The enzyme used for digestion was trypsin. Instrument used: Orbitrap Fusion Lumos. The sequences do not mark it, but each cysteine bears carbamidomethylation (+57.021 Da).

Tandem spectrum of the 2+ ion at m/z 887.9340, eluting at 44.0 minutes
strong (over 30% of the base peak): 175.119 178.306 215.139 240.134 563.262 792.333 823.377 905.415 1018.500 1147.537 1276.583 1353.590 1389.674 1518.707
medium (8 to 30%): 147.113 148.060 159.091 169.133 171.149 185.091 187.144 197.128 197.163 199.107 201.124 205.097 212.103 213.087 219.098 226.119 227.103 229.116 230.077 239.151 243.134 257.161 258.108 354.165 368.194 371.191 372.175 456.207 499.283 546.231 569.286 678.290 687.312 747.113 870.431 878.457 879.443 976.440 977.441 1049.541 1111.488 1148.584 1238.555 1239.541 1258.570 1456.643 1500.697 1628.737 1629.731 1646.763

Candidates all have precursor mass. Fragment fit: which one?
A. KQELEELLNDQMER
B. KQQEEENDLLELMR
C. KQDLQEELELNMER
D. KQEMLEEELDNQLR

The answer is A.

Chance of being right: 99%
Annotated peaks: 175.119 -> y1, 215.139 -> internal-EL-CO, 230.077 -> internal-ND, 239.151 -> b2-H2O, 240.134 -> b2-NH3, 243.134 -> internal-EL, 257.161 -> b2, 258.108 -> internal-QE, 354.165 -> internal-ELE-H2O, 368.194 -> b3-H2O, 371.191 -> internal-QEL, 372.175 -> internal-ELE, 499.283 -> b4, 546.231 -> y4-NH3, 563.262 -> y4, 678.290 -> y5, 792.333 -> y6, 905.415 -> y7, 1018.500 -> y8, 1147.537 -> y9, 1258.570 -> y10-H2O, 1276.583 -> y10, 1389.674 -> y11, 1500.697 -> y12-H2O, 1518.707 -> y12, 1628.737 -> y13-H2O, 1629.731 -> y13-NH3, 1646.763 -> y13